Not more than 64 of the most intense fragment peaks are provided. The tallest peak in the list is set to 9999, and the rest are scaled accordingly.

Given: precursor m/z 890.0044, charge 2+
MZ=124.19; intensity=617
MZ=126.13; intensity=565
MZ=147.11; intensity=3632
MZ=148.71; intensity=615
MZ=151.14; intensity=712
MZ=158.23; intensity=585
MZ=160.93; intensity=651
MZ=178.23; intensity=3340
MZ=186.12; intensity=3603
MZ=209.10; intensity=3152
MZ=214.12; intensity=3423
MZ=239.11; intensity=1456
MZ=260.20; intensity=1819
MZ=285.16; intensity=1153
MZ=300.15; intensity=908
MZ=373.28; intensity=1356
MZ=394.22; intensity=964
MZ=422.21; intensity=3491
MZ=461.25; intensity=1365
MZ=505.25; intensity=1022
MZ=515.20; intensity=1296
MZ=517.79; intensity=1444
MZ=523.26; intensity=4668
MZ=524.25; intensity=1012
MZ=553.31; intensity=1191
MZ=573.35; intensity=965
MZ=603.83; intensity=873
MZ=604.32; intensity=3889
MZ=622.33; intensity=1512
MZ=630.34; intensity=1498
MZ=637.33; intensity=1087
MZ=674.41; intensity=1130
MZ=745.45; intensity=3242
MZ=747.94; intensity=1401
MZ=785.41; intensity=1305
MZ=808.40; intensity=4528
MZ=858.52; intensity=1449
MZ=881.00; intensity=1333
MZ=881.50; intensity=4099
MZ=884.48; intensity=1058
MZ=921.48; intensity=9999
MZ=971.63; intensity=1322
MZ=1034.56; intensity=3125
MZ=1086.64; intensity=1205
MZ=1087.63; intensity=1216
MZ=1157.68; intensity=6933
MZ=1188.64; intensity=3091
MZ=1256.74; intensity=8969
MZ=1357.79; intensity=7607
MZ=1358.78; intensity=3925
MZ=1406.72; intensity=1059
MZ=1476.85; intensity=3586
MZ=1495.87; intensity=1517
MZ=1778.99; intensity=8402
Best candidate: NVAHTVADIIATAELLK (prob. 99%)
Modifications: none
Molecular formula: C79H135N21O25
Explained intensity: 86%
Source protein: Talin-1 isoform X1 (LOC113499982, A0A7E5W6Y1)
Position in protein: 2874-2890
Organism: Trichoplusia ni
Ion assignments: 921.48: b9 | 1256.74: y12 | 1778.99: p | 1357.79: y13 | 1157.68: y11 | 523.26: b5 | 808.40: b8 | 881.50: p-NH3++ | 604.32: b6-H2O | 147.11: y1 | 186.12: a2 | 1476.85: y14-H2O | 422.21: b4 | 214.12: b2 | 745.45: y7 | 209.10: int AH | 1034.56: b10 | 1188.64: b12-H2O | 260.20: y2 | 622.33: b6 | 630.34: b13-H2O++ | 239.11: int HT | 858.52: y8 | 517.79: b10++ | 747.94: y14++ | 461.25: b9++ | 373.28: y3 | 881.00: p-H2O++ | 971.63: y9 | 1086.64: y10 | 553.31: b11++ | 285.16: b3 | 674.41: y6 | 1406.72: b14 | 505.25: b5-H2O | 573.35: y5 | 394.22: a4 | 300.15: int ADI | 603.83: b12++

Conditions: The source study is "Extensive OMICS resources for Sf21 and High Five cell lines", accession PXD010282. The study's record names Spodoptera frugiperda and Trichoplusia ni. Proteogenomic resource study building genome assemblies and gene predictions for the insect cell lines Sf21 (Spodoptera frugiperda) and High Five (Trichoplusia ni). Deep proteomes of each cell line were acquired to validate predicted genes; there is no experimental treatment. Recorded for this sample: strain: High Five; material: cells; extract: tryptic peptides, high pH reversed-phase prefractionated; method: MaxQuant Andromeda peak list, HCD FTMS. Digested with trypsin. Processing: isotope clusters collapsed and converted to charge 1; other peaks left as measured.